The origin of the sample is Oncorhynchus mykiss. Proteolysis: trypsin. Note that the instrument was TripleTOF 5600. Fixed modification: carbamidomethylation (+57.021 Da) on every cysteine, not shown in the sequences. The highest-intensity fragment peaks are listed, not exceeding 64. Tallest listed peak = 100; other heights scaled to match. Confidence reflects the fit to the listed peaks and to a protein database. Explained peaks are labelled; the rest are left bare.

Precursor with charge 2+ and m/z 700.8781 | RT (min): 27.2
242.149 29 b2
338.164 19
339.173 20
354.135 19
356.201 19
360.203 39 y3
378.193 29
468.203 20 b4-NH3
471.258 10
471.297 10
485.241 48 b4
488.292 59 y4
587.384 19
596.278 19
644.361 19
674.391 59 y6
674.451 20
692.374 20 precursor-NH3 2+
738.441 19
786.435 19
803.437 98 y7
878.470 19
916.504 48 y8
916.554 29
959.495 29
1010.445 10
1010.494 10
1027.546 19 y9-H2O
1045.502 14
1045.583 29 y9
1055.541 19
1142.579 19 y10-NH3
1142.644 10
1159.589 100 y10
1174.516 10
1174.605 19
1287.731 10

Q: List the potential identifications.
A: LQNEIESVKGQR (very high, 99%)

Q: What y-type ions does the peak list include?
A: y3, y4, y6, y7, y8, y9 and y10.

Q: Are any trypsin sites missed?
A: 1 found, after K9.